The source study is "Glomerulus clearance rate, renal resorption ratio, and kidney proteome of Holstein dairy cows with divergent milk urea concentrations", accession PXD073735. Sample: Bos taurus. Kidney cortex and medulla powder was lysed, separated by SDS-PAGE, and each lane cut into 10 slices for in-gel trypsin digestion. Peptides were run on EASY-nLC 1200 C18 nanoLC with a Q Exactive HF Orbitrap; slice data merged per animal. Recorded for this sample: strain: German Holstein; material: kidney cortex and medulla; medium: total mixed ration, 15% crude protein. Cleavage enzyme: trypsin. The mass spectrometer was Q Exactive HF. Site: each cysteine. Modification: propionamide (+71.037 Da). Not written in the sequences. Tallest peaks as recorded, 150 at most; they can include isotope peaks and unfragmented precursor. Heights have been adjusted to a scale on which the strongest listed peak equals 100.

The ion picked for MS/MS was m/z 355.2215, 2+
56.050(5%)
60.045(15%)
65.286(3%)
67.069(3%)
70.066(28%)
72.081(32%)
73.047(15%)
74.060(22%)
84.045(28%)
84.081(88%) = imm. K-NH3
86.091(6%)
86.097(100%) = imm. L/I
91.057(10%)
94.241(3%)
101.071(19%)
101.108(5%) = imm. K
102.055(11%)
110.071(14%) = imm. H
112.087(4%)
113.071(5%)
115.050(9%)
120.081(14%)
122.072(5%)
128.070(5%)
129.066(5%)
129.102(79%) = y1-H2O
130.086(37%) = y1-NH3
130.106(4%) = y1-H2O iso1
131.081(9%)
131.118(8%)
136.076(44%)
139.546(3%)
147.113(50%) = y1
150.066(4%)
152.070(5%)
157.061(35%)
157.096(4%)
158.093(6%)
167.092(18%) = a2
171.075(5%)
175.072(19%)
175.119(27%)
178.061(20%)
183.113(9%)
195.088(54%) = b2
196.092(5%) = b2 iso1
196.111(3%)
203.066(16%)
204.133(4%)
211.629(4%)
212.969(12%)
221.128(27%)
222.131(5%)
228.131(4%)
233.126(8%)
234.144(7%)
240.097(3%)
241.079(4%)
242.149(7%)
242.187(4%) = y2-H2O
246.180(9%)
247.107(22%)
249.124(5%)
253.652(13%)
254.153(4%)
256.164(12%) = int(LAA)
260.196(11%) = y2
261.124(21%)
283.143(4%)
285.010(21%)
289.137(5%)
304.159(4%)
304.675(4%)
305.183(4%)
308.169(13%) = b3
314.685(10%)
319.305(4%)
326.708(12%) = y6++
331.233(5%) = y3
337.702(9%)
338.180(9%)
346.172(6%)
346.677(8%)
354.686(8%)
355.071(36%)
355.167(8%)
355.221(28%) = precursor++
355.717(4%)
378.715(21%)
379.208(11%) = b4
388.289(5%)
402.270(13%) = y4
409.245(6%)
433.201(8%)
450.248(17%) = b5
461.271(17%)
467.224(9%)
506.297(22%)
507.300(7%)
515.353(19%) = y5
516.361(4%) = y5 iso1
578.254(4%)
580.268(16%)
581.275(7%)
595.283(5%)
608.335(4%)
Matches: {"GHLAALK": 0.99}
Mods: none
Elemental formula: C32H56N10O8
Precursor error: +0.3 ppm
Intensity explained: 40%
Bond coverage: 6 of 6
Taxon: Bos taurus
Neutral mass: 708.428 Da
Peptide ends: one end was not made by the enzyme